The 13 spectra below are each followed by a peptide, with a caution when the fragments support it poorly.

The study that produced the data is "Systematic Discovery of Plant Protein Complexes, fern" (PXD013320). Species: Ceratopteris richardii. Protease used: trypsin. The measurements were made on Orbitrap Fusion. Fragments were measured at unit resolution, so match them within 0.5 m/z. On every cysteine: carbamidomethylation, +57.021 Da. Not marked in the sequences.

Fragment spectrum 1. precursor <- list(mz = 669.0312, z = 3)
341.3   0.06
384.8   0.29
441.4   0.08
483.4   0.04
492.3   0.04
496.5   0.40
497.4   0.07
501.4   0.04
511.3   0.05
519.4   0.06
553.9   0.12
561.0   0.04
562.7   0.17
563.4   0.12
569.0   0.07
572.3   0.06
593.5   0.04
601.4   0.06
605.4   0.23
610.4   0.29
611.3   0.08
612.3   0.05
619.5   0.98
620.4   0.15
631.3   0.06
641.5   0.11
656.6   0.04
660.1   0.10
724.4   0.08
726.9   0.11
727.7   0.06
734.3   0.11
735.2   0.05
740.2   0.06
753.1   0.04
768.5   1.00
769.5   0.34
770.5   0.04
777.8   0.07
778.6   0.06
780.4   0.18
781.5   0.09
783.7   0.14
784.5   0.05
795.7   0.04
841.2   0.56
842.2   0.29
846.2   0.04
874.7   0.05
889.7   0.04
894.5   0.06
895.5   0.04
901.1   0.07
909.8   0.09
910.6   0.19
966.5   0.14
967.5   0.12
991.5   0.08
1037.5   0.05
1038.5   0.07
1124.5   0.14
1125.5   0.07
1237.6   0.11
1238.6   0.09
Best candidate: VSHSSLLPDGMLPVAPSAVK
Match confidence: high, 90%
Share of listed intensity explained: 53%
Cleavages seen: 7 of 19
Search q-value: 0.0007
Matched peaks: 501.4 y5 | 572.3 y6 | 768.5 y8 | 384.8 y8(2+) | 441.4 y9(2+) | 641.5 y13(2+) | 841.2 y17(2+) | 909.8 y18(2+) | 724.4 b7 | 1124.5 b11 | 562.7 b11(2+) | 1237.6 b12 | 619.5 b12(2+) | 753.1 b15(2+) | 553.9 b11-H2O(2+) | 610.4 b12-H2O(2+) | 769.5 y8 iso1 | 1125.5 b11 iso1 | 1238.6 b12 iso1

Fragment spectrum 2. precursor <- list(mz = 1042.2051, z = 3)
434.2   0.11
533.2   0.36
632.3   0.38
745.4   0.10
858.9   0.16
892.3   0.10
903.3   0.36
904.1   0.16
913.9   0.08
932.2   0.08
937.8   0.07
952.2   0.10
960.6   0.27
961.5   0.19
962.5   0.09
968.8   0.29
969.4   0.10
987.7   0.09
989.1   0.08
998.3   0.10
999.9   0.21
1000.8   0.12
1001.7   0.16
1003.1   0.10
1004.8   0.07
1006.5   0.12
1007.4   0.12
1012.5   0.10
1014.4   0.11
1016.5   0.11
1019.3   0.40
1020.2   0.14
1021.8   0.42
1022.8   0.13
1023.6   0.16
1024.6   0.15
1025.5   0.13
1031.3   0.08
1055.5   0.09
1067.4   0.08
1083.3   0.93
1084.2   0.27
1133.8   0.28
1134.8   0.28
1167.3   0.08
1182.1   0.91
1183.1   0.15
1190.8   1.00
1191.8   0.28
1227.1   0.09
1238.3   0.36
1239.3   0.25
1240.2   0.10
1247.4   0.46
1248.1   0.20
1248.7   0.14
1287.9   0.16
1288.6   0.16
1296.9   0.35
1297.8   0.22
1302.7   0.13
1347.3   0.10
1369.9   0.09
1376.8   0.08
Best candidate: (ac)-VEYVVLNTGATMPLVGLGTGSDGSLPLHER
Match confidence: high, 90%
Share of listed intensity explained: 44%
Cleavages seen: 11 of 29
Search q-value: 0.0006
Matched peaks: 1023.6 y9 | 1167.3 y11 | 903.3 y18(2+) | 968.8 y19(2+) | 1019.3 y20(2+) | 1083.3 y22(2+) | 1133.8 y23(2+) | 1190.8 y24(2+) | 1247.4 y25(2+) | 1296.9 y26(2+) | 434.2 b3 | 533.2 b4 | 632.3 b5 | 745.4 b6 | 960.6 b8 | 1006.5 y9-NH3 | 961.5 b8 iso1

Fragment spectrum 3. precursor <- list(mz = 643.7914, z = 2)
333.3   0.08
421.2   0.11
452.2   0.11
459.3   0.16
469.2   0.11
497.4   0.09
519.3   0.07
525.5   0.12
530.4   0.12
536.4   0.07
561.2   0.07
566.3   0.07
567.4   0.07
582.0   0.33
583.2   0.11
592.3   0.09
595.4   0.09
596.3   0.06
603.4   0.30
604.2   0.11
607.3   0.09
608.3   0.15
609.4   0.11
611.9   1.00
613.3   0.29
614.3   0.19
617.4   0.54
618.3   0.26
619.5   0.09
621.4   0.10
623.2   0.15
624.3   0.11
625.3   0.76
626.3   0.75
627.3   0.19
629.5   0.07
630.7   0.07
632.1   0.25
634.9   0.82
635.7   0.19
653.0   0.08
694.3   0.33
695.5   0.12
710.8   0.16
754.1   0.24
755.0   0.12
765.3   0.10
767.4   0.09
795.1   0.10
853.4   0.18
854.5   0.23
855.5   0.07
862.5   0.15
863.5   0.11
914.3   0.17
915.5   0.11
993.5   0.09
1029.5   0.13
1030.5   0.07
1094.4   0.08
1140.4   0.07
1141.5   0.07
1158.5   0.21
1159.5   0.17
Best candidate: KEDFYFYM(ox)K
Match confidence: high, 90%
Share of listed intensity explained: 16%
Cleavages seen: 5 of 8
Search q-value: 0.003
Matched peaks: 767.4 y5 | 914.3 y6 | 1029.5 y7 | 1158.5 y8 | 993.5 b7 | 634.9 precursor-H2O(2+) | 915.5 y6 iso1 | 1030.5 y7 iso1 | 1159.5 y8 iso1

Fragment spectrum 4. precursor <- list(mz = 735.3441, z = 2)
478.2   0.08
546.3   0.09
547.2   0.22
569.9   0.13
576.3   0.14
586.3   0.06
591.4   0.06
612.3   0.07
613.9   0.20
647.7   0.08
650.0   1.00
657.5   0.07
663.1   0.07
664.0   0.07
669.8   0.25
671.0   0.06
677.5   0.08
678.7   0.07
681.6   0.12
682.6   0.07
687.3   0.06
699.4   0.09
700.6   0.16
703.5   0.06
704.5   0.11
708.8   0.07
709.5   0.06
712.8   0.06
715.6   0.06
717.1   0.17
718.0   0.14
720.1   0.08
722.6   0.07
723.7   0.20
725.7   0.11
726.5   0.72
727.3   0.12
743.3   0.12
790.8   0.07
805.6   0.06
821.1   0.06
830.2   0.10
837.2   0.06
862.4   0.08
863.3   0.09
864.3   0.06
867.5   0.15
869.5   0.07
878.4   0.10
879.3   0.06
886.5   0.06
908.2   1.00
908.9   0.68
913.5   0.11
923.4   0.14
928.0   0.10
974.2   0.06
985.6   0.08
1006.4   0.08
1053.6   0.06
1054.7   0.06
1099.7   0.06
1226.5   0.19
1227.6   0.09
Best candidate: QDPDFYLLSEDK
Match confidence: moderate, 80%
Other candidates: something unlisted [very low, 20%]
Matched peaks: 478.2 y4 | 591.4 y5 | 704.5 y6 | 867.5 y7 | 1226.5 y10 | 613.9 y10(2+) | 687.3 y6-NH3 | 586.3 b5-NH3 | 862.4 b7-NH3 | 726.5 precursor-H2O(2+) | 1227.6 y10 iso1

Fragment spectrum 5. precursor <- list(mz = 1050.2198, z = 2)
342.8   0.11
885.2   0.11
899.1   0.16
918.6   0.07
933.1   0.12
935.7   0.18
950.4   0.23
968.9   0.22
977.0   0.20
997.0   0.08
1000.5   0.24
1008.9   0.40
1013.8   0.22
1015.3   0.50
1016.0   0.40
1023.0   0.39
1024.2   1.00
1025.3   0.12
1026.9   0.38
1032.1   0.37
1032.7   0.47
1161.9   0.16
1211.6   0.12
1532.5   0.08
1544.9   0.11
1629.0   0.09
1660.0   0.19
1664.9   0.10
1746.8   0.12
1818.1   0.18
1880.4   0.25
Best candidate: not identified

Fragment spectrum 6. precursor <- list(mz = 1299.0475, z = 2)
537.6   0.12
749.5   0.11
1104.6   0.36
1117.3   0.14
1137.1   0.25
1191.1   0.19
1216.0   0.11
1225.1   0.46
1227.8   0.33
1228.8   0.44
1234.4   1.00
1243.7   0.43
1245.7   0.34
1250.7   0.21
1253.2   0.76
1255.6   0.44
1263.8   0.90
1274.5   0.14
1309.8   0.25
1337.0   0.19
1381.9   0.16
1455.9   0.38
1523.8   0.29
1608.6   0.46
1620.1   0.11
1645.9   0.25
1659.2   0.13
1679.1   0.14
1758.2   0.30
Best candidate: unassigned

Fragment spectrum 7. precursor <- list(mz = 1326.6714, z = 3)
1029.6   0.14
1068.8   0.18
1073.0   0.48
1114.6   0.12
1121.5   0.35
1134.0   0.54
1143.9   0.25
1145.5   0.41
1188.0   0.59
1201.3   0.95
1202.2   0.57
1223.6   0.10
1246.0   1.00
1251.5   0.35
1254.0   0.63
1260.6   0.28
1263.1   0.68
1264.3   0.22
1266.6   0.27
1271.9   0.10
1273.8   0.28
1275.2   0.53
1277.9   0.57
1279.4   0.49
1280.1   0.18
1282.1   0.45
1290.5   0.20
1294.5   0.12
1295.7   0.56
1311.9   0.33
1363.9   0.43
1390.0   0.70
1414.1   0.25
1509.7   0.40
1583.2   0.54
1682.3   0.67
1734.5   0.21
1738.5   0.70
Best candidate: no peptide assigned

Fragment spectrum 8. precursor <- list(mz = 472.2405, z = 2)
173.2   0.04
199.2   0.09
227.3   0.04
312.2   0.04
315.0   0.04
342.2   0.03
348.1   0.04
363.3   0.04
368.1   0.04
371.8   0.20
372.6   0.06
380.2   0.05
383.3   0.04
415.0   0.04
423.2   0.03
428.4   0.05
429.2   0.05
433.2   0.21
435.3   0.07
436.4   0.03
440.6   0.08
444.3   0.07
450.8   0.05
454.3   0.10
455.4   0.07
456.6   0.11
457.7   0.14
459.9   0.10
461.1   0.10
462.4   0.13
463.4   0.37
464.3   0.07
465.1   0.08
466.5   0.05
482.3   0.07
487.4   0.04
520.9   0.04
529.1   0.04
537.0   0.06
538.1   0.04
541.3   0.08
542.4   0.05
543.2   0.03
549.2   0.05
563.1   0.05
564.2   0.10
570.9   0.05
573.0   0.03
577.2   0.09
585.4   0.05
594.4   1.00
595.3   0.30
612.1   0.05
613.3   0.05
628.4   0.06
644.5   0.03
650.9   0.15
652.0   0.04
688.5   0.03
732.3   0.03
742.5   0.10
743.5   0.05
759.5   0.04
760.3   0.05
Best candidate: not identified

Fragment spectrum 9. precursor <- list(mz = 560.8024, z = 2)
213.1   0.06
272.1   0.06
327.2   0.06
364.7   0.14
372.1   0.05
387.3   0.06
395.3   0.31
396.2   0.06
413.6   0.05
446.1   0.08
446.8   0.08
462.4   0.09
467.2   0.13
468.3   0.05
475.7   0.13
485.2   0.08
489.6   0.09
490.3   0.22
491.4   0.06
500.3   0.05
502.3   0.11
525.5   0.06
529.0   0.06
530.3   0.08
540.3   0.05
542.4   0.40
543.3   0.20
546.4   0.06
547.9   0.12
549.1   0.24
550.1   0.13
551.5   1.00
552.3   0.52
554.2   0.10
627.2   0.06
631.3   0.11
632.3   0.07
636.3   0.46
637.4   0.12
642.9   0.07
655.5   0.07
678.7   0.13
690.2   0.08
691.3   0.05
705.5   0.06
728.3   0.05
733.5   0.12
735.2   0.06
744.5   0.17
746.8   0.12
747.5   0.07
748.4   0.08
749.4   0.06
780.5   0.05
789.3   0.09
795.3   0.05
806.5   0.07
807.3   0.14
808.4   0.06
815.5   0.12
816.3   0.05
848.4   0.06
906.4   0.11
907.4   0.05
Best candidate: GLNSISSSLSR
Match confidence: high, 90%
Other candidates: AAYALEQNLK [very low, 5%]
Share of listed intensity explained: 25%
Cleavages seen: 3 of 10
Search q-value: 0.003
Matched peaks, assuming the first: 462.4 y4 | 549.1 y5 | 636.3 y6 | 485.2 b5 | 551.5 precursor-H2O(2+) | 637.4 y6 iso1

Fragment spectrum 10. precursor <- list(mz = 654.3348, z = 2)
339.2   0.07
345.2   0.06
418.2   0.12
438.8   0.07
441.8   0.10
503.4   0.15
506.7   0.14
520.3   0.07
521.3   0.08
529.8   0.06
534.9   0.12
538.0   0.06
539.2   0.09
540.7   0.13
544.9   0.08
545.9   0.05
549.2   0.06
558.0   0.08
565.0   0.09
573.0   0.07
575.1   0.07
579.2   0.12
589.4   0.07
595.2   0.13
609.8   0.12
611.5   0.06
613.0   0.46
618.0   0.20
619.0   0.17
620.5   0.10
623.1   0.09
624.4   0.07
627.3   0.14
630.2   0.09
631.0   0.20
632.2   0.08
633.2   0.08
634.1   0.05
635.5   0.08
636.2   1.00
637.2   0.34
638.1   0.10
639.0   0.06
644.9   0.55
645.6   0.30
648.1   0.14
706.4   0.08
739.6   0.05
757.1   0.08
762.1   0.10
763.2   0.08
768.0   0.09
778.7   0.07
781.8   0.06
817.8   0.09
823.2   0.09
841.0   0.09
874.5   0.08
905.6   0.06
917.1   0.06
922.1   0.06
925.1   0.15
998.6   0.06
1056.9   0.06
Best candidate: unknown

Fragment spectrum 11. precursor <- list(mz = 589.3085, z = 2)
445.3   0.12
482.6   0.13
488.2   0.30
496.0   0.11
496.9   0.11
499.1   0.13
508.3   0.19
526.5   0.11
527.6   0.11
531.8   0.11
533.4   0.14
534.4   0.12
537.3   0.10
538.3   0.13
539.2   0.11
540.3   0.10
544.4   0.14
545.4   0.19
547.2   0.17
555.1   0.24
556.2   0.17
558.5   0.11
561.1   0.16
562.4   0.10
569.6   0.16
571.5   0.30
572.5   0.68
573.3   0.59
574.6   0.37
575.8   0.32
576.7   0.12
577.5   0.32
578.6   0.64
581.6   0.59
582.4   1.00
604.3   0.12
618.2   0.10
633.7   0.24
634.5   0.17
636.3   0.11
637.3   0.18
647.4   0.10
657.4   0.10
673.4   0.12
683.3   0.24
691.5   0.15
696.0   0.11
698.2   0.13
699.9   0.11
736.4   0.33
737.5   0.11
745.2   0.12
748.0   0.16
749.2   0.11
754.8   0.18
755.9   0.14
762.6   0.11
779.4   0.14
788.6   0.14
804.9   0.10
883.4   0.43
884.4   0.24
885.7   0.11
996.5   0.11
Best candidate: unassigned

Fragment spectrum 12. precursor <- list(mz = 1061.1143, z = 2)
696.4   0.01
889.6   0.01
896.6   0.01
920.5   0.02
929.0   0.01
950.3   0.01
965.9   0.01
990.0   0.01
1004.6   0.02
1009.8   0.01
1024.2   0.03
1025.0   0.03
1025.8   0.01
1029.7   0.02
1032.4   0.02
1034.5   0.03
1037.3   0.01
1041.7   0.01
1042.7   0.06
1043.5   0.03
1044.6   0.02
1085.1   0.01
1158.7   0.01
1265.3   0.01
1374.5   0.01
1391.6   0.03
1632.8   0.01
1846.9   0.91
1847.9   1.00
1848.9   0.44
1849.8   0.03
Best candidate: not identified

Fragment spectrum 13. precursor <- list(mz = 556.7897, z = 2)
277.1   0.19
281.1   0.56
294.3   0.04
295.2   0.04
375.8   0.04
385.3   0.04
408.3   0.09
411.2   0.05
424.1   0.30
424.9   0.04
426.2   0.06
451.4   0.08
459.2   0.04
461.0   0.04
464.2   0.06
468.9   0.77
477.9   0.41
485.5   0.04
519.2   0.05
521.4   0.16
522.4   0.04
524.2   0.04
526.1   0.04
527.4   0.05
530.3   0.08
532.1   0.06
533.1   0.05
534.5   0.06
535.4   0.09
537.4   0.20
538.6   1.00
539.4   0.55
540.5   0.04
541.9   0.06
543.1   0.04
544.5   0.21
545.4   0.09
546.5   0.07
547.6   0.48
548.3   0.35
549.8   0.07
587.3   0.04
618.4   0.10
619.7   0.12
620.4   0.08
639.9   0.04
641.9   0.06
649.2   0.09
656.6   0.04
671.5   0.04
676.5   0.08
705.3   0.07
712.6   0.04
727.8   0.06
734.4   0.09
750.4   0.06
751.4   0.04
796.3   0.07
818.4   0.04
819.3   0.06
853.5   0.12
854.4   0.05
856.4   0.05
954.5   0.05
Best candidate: ASTGFQINFK
Match confidence: high, 90%
Share of listed intensity explained: 29%
Cleavages seen: 6 of 9
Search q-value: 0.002
Matched peaks: 294.3 y2 | 408.3 y3 | 521.4 y4 | 853.5 y7 | 954.5 y8 | 477.9 y8(2+) | 464.2 b5 | 705.3 b7 | 819.3 b8 | 468.9 y8-H2O(2+) | 547.6 precursor-H2O(2+) | 522.4 y4 iso1 | 854.4 y7 iso1